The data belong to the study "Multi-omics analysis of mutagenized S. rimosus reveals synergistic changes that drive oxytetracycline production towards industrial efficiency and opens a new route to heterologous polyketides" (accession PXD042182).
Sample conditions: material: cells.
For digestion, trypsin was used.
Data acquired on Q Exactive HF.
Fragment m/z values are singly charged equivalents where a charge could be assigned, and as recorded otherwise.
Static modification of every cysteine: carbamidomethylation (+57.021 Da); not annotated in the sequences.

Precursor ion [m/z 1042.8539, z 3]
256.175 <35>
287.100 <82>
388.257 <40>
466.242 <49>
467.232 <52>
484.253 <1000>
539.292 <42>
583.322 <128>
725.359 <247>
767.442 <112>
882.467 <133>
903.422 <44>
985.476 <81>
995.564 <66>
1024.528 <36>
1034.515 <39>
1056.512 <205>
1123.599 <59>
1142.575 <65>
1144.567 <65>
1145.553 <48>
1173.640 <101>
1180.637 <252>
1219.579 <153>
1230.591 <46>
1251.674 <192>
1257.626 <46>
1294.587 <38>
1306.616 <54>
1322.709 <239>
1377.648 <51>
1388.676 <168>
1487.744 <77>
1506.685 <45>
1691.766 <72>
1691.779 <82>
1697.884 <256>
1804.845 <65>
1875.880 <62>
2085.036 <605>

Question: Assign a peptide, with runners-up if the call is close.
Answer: VRPADADPYAYSAEGQLAAGQIDAIVPPDR
Confidence in the match: 99%

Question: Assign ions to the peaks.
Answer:
m/z 484.253: y4
m/z 583.322: y5
m/z 767.442: y7
m/z 882.467: y8
m/z 995.564: y9
m/z 1123.599: y10
m/z 1180.637: y11
m/z 1251.674: y12
m/z 1322.709: y13
m/z 256.175: b2
m/z 539.292: b5
m/z 725.359: b7
m/z 985.476: b9
m/z 1056.512: b10
m/z 1219.579: b11
m/z 1306.616: b12
m/z 1377.648: b13
m/z 1506.685: b14
m/z 1691.766: b16
m/z 1804.845: b17
m/z 1875.880: b18
m/z 466.242: y4-H2O
m/z 467.232: y4-NH3
m/z 1144.567: y22-NH3^2+

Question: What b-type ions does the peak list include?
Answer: b2, b5, b7, b9, b10, b11, b12, b13, b14, b16, b17 and b18.

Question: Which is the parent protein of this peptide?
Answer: Acetyl-coenzyme A carboxylase carboxyl transferase subunits beta/alpha (accA3, A0ABY3ZGI5), residues 177 to 206.

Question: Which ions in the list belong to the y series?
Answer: y4, y5, y7, y8, y9, y10, y11, y12 and y13.

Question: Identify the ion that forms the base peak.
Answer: What appears at m/z 484.253 is y4, namely the last 4 residues (PPDR), charge 1+.